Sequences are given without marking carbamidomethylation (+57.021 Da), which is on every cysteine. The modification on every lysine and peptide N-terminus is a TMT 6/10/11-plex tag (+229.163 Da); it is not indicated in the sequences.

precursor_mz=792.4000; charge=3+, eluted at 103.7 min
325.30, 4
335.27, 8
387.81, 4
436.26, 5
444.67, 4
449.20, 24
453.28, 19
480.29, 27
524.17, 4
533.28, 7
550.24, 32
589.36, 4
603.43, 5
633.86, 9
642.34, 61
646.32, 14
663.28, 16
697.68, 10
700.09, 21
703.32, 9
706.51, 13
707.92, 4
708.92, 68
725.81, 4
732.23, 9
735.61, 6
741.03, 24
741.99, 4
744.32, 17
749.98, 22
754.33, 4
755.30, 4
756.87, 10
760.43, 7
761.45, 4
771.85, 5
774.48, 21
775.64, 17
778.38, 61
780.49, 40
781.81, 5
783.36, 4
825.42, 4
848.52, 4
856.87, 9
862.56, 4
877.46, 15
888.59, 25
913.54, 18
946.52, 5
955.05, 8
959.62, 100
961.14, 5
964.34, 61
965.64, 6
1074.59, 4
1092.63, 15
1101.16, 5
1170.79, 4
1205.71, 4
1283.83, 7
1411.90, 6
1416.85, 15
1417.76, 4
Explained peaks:
y2 335.27
y3 449.20
y4 550.24
y5 663.28
y6 778.38
y7 877.46
y9 1092.63
y10 1205.71
y10^2+ 603.43
y12 1416.85
y12^2+ 708.92
y13^2+ 744.32
b5 703.32
b6 774.48
b7 888.59
b8 959.62
b8^2+ 480.29
b10 1170.79
b11 1283.83
b11^2+ 642.34
b12 1411.90
b12^2+ 706.51
b13^2+ 749.98
b19^2+ 1101.16
y6-H2O 760.43
y8-H2O 946.52
y9-H2O 1074.59
y12-H2O^2+ 700.09
b12-H2O^2+ 697.68
b13-H2O^2+ 741.03
b17-H2O^2+ 955.05
b4 or y5-NH3 646.32
y8 or b17^2+ 964.34
y12 iso1 1417.76
Proposed sequence: STDIGANAPNLQSVDLTNCR
Posterior probability: 99%
Other candidates: none found
Modifications: only the fixed ones | Molecular formula: C94[13C]4H164N29[15N]O36S | Error: +1.3 ppm | Share of listed intensity explained: 76% | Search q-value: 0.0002 | Protein's organism: Paratrimastix pyriformis | Observed mass: 2374.178 Da | Order not fixed by the main ion series: S1-G5, P9-N10

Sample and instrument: Source organism: Paratrimastix pyriformis. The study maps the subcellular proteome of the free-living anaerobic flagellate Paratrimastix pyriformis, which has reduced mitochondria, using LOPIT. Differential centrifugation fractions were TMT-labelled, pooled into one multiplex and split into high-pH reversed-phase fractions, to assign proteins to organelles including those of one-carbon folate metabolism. The protease here was trypsin. Instrument: Orbitrap Fusion, CID. The fragment scans are low resolution (about ±0.5 m/z).